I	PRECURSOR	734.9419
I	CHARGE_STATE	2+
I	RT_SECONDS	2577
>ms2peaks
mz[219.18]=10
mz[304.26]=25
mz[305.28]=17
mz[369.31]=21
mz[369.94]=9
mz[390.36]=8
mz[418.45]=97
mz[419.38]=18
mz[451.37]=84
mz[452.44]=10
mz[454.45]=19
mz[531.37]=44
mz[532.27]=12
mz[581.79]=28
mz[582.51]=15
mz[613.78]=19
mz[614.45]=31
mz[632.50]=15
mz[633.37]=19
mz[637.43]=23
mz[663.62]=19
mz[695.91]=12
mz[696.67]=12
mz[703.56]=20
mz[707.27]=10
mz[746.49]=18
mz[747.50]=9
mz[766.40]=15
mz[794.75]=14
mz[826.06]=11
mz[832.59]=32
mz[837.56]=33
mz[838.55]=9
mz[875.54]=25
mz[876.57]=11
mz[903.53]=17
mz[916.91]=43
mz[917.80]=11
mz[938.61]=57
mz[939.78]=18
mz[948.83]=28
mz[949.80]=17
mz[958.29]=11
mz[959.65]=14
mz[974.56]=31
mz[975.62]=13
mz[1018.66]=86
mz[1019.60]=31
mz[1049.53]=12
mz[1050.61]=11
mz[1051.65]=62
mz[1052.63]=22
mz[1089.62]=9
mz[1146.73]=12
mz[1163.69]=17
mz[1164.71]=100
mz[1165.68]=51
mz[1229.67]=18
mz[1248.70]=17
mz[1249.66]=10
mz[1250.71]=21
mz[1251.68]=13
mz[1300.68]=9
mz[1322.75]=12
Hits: {"[iTRAQ8plex]-LLTAEADK[iTRAQ8plex]": "99%"}
Formula: C51[13C]14H113N15[15N]2O20 | Theoretical neutral mass: 1467.8758 Da | Share of listed intensity explained: 48% | Backbone bonds with an ion: 7 of 7 | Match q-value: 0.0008 | Measured neutral mass: 1467.869 Da
Peak identities:
390.36: a1
418.45: b1
419.38: b1 isotope
451.37: y1
452.44: y1 isotope
531.37: b2
532.27: b2 isotope
614.45: b3-H2O
632.50: b3
637.43: y3
703.56: b4
766.40: y4
832.59: b5
837.56: y5
838.55: y5 isotope
903.53: b6
938.61: y6
939.78: y6 isotope
1018.66: b7
1019.60: b7 isotope
1051.65: y7
1052.63: y7 isotope

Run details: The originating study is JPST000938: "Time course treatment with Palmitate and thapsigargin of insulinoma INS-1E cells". The sample is from Rattus rattus. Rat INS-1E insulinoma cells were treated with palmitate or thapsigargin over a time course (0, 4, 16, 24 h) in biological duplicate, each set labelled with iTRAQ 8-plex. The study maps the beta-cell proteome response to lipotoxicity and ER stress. Recorded for this sample: material: INS-1E insulinoma cells; strain: INS-1E. The digest was prepared with trypsin. Instrument: LTQ Orbitrap Velos, CID. Fragments were measured at unit resolution, so match them within 0.5 m/z.